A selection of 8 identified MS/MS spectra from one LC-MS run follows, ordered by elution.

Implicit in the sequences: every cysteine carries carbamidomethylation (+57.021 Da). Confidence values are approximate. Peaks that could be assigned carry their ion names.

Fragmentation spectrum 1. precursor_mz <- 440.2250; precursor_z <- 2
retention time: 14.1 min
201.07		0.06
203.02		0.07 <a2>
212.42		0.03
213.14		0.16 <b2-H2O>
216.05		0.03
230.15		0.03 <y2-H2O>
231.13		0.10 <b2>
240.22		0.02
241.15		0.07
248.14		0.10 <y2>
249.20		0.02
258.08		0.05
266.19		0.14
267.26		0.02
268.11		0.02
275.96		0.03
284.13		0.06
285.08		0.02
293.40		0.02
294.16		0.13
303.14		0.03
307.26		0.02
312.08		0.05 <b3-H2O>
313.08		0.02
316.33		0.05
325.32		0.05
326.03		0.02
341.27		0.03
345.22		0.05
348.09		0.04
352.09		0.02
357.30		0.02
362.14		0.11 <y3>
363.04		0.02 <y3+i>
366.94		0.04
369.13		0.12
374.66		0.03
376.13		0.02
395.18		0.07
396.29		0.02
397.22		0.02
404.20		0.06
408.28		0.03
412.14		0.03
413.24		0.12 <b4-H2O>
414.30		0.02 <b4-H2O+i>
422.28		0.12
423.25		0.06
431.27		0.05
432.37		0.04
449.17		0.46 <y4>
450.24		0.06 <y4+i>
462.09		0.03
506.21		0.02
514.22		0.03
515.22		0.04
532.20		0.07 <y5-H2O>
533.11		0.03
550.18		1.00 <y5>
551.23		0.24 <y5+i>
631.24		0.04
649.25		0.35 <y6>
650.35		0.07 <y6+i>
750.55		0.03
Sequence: ETVTSNTK (99%)

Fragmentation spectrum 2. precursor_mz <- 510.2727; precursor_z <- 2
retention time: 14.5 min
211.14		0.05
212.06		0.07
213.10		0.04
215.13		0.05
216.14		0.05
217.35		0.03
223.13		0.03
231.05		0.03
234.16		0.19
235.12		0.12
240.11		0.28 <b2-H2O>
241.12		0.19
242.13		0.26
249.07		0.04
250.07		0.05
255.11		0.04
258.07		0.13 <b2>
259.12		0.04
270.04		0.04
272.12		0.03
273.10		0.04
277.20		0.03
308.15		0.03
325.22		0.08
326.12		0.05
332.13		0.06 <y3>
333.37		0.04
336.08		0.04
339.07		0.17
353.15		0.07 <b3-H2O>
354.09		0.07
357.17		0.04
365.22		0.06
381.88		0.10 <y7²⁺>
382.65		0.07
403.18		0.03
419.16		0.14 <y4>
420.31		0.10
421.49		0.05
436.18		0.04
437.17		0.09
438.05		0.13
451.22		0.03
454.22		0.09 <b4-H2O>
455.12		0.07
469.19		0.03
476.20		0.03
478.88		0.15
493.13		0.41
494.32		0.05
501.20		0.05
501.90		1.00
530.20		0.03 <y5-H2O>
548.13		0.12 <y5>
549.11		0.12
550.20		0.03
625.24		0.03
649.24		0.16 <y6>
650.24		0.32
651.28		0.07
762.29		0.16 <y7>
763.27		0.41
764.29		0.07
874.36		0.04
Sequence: EQLTESGKK (99%)

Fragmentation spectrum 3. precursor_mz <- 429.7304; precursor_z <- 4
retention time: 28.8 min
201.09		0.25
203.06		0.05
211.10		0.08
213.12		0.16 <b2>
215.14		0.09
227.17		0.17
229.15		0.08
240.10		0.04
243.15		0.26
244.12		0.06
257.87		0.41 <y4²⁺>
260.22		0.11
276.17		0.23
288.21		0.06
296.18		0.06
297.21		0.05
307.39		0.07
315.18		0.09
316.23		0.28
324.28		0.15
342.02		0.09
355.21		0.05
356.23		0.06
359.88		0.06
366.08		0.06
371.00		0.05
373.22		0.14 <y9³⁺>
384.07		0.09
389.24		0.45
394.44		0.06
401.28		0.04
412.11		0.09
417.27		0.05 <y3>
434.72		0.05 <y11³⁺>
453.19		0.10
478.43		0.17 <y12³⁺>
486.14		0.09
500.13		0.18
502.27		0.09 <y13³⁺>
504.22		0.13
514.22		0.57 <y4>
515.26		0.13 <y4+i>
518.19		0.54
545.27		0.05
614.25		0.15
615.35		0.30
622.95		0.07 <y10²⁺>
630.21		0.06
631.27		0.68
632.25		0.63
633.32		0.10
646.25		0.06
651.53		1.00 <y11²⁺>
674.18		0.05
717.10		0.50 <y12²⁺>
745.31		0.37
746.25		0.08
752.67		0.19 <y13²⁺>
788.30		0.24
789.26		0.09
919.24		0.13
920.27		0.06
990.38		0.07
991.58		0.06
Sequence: VLAMGQRPSFDPNKR (99%)

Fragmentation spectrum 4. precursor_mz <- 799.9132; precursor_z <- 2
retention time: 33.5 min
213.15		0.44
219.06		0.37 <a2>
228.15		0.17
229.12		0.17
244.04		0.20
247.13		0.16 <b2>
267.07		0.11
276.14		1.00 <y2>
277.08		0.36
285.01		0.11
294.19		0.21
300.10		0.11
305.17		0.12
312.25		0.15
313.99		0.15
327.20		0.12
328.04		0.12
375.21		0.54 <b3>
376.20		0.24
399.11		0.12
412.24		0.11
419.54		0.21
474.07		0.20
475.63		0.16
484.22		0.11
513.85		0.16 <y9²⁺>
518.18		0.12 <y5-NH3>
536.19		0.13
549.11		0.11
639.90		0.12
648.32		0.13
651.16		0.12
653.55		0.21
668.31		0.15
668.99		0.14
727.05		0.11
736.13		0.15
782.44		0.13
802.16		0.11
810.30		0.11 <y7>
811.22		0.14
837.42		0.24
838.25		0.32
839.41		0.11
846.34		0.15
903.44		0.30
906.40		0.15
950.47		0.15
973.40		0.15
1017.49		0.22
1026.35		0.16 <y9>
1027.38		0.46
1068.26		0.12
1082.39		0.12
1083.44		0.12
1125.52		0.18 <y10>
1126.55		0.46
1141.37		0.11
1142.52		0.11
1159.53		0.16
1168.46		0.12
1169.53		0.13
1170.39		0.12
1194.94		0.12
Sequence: FVQVVTDKFSGDTR (90%)

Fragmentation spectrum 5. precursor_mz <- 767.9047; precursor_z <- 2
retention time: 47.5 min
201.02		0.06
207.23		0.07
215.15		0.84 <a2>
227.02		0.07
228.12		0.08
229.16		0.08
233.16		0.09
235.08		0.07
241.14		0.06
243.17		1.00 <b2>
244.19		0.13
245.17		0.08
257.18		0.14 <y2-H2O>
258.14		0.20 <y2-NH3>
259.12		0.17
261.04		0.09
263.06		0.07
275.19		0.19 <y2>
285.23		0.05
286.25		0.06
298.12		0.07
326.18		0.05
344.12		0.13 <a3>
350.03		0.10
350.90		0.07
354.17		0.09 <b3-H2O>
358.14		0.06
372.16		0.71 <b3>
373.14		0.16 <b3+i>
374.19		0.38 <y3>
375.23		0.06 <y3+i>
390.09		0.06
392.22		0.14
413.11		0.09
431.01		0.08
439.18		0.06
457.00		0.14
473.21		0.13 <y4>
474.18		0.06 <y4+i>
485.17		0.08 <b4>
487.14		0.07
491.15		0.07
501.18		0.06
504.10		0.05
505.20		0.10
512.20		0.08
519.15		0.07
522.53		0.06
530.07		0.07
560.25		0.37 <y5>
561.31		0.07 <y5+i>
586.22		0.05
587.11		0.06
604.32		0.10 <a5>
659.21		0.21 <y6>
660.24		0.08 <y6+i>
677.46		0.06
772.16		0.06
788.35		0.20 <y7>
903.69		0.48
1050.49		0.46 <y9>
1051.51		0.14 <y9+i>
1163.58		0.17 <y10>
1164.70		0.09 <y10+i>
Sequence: LEELFDEVSVVQK (99%)

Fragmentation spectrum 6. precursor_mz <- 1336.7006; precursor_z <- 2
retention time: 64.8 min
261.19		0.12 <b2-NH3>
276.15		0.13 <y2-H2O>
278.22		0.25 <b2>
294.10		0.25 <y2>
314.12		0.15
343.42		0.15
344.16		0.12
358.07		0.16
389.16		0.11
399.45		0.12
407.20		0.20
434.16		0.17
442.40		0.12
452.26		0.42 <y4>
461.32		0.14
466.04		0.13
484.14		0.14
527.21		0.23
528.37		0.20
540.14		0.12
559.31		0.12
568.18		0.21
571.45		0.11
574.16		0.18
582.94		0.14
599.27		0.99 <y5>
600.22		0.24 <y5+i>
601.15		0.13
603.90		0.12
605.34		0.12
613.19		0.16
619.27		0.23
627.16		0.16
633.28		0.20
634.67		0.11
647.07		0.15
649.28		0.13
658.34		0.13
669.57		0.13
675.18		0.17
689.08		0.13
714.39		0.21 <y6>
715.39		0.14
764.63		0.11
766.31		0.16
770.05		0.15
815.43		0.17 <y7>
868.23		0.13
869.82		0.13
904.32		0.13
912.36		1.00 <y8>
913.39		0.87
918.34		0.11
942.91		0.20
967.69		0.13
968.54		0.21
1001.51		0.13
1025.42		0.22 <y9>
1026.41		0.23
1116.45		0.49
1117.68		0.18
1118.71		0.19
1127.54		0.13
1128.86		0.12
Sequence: YNLTTLVEREVDITLPTDFGTFK (90%)

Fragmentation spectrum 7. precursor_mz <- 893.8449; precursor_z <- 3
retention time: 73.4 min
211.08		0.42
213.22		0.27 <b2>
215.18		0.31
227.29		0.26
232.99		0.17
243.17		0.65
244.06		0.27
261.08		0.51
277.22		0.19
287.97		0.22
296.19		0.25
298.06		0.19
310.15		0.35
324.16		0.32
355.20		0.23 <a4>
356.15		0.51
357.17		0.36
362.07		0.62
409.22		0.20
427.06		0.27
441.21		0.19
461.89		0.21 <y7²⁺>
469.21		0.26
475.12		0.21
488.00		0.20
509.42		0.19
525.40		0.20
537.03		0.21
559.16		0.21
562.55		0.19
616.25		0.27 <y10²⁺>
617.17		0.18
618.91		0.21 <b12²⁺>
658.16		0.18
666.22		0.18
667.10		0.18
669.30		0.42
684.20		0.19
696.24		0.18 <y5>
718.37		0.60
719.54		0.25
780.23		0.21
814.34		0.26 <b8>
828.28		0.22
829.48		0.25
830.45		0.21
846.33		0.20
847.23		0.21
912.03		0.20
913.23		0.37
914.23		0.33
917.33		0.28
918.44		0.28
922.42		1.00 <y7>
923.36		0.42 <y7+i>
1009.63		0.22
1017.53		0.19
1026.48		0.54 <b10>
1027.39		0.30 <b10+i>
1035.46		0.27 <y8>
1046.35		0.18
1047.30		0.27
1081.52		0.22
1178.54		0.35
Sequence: LVIGTSENVIPLIVPVLPEATYWR (90%)

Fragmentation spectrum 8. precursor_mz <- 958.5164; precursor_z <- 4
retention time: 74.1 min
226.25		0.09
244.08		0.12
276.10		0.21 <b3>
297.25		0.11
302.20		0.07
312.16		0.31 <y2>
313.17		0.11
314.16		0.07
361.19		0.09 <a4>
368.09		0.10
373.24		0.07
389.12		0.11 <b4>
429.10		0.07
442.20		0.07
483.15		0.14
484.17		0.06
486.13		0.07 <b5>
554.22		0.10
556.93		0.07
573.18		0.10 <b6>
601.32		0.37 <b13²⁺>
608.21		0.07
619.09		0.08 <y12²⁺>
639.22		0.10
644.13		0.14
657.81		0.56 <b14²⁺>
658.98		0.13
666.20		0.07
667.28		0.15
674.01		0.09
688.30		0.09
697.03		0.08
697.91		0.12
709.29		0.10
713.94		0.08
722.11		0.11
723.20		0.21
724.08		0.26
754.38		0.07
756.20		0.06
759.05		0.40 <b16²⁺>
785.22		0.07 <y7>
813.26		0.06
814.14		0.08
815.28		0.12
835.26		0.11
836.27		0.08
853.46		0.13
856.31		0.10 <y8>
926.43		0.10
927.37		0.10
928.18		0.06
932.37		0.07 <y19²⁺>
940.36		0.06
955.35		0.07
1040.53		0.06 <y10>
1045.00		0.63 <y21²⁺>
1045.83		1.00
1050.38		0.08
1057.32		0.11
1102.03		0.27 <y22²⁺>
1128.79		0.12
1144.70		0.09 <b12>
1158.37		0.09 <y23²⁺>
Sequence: GAFLPSKGESAVGLMALIPQAADALSVPVIAAGGMIDHR (99%)

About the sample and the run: Sample organism: Bacillus subtilis subsp. subtilis NCIB 3610 = ATCC 6051 = DSM 10. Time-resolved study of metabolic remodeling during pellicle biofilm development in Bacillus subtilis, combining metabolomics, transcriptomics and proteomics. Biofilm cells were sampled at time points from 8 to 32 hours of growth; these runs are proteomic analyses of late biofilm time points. Sample details: strain: NCIB 3610; material: pellicle biofilm cells; time: 32 h. Digestion protease: trypsin. Acquired with HCD fragmentation. MS2 resolution: low (0.5 m/z tolerance).